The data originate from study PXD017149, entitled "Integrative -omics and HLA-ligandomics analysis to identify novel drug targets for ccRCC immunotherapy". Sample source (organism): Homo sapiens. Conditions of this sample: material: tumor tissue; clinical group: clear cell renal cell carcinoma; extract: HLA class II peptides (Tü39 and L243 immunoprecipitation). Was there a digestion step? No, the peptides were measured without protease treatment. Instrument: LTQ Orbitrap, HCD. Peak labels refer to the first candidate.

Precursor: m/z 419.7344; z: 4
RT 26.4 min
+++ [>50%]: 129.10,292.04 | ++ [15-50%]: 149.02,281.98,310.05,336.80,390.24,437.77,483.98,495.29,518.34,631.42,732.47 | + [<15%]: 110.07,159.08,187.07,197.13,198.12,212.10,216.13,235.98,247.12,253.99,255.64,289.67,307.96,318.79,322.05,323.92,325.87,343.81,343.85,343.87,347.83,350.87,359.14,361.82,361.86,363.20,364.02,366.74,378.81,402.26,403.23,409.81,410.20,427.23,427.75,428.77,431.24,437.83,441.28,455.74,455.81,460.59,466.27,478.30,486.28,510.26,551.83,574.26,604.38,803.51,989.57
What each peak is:
mz,ion
390.24,y3 +SRK
518.34,y4 +K
631.42,y5 +L
732.47,y6 +T
366.74,y6++
803.51,y7 +A
402.26,y7++
437.77,y8++ +A
989.57,y9 +D
495.29,y9++
551.83,y10++ +I
216.13,b2 +SK
427.23,b4 +PN
574.26,b5 +M(ox)
129.10,y1-H2O
428.77,y8-H2O++
486.28,y9-H2O++
198.12,b2-H2O
410.20,b4-NH3
510.26,b5-CH4SO
359.14,internal PNM(ox)
Call: SKPNM(ox)IDAATLKSRK
Probability: 0.99
Monoisotopic mass: 1674.9087 Da
Precursor error: -0.1 ppm
Matched intensity: 43%
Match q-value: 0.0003
Species: Homo sapiens
Residues the ladder does not order: S1-K2, P3-N4, S13-K15